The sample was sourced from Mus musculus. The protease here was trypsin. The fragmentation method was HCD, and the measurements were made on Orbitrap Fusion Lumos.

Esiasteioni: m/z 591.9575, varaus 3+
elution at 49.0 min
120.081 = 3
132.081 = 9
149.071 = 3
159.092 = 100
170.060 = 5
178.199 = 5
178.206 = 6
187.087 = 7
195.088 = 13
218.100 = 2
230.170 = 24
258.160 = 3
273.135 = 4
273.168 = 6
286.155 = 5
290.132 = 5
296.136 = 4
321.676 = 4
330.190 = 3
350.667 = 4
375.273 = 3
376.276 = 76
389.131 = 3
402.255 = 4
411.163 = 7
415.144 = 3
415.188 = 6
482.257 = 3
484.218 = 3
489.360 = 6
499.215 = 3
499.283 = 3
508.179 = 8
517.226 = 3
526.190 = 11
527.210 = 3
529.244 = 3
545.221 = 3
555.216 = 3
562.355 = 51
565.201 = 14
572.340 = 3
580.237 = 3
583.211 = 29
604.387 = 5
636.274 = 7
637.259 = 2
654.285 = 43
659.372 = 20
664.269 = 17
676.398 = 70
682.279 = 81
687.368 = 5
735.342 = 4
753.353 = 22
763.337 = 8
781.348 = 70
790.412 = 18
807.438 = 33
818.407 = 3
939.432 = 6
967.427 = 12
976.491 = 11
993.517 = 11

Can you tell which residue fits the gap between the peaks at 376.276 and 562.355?
The gap comes to 186.079. The residue that fits is tryptophan (W), residue mass 186.079.

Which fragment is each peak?
- y1, 376.276
- y2, 562.355
- y3, 676.398
- y4, 807.438
- y5, 993.517
- b2, 195.088
- b3, 296.136
- b4, 411.163
- b5, 526.190
- b6, 583.211
- b7, 682.279
- b8, 781.348
- b9, 967.427
- b9++, 484.218
- y2-NH3++, 273.168
- y3-NH3, 659.372
- y3-NH3++, 330.190
- y4-NH3, 790.412
- y5-NH3, 976.491
- b5-H2O, 508.179
- b6-H2O, 565.201
- b7-H2O, 664.269
- b8-H2O, 763.337
- a6, 555.216
- a7, 654.285
- a8, 753.353
- a9, 939.432
- internal VW-CO, 258.160
- internal VW, 286.155
- internal GTDD, 389.131
- imm W, 159.092
- whole tag, 230.170

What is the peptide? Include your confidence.
HGTDDGVVWMNWK[TMT6plex]
Conf.: 0.99

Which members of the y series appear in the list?
y1, y2, y3, y4 and y5.

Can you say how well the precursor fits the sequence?
We calculate m/z 591.9575, so the error is 0.0 ppm.

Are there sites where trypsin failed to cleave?
No.

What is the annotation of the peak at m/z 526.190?
The ion b5 gives the peak at m/z 526.190; it corresponds to the first 5 residues (HGTDD), charge 1+.